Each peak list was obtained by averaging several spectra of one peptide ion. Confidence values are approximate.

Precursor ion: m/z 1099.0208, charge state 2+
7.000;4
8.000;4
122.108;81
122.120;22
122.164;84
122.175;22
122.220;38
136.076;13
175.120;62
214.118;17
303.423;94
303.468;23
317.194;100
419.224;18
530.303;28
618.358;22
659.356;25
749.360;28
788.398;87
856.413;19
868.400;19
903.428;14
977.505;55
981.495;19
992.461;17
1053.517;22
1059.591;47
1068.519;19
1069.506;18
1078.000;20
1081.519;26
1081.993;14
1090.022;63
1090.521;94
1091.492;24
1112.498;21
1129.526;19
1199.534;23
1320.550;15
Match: VNIC[+57.0215]YFALSPEDEARDAAR
Confidence: almost certain
PTMs: carbamidomethylation on C4; Molecular formula: C94H145N27O32S; Theoretical neutral mass: 2196.0270 Da; Intensity explained: 48%; Bond coverage: 9 of 18; Source protein: Penicillin-binding protein activator LpoA (lpoA, P45464); Location: 417-435; Protein's organism: Escherichia coli; Stretches of unproven order: V1-N2, I3-A7, P10-E11, A14-D16
Assigned peaks:
7.000;4 none
8.000;4 none
122.108;81 none
122.120;22 none
122.164;84 none
122.175;22 none
122.220;38 none
136.076;13 imm(Y)
175.120;62 y1
214.118;17 b2
303.423;94 none
303.468;23 none
317.194;100 y3
419.224;18 FALS internal
530.303;28 none
618.358;22 none
659.356;25 y6
749.360;28 none
788.398;87 y7
856.413;19 none
868.400;19 b7
903.428;14 y8
977.505;55 none
981.495;19 b8
992.461;17 y17++
1053.517;22 none
1059.591;47 none
1068.519;19 b9
1069.506;18 b9 iso1
1078.000;20 none
1081.519;26 none
1081.993;14 none
1090.022;63 p-H2O++
1090.521;94 p-NH3++
1091.492;24 none
1112.498;21 y10-NH3
1129.526;19 y10
1199.534;23 y11-NH3
1320.550;15 none

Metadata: Species: Escherichia coli. Ions fragmented via HCD.